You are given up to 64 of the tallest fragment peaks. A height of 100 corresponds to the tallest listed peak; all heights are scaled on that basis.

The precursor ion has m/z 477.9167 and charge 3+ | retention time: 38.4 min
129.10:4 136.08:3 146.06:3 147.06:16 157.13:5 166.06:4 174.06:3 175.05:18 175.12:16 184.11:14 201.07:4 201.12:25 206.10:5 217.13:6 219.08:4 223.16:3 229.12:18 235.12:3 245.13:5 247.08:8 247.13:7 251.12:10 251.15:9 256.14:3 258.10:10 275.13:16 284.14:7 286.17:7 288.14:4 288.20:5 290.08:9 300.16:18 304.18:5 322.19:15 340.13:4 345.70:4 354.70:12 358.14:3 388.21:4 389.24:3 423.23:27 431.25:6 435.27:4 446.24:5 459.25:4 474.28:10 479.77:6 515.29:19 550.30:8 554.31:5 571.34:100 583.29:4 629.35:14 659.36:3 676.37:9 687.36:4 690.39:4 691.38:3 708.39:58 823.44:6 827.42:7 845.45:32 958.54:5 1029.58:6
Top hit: [Carbamyl]-MDIAIHHPWIR [0.90]
Mods: carbamylation on the N-terminus; Formula: C65H98N20O15S; Precursor mass error: +2.9 ppm; Explained intensity: 75%; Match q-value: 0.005; Protein match: Alpha-crystallin B chain (CRYAB, P02511); Measured neutral mass: 1430.728 Da; Stretches of unproven order: none
Assignments: a1 (147.06), b1 (175.05), y1 (175.12), internal DI-CO (201.12), internal IH-CO (223.16), internal DI (229.12), internal HP (235.12), internal HH-CO (247.13), internal IH (251.15), internal PW-CO (256.14), internal HH (275.13), internal PW (284.14), y4²⁺ (286.17), y2 (288.20), b2 (290.08), internal DIA (300.16), internal AIH (322.19), y5²⁺ (354.70), internal IHH (388.21), y6²⁺ (423.23), internal IAIH (435.27), internal AIHH (459.25), y3 (474.28), y7²⁺ (479.77), y8²⁺ (515.29), y4-NH3 (554.31), y4 (571.34), y10²⁺ (629.35), y5 (708.39), y6 (845.45), y7 (958.54), y8 (1029.58)

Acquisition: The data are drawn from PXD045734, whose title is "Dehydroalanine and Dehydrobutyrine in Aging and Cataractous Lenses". The sample derives from Homo sapiens. The sample: material: lens fiber cells; extract: urea-soluble fraction. The digest was prepared with trypsin. Fragmentation: HCD; instrument: Q Exactive.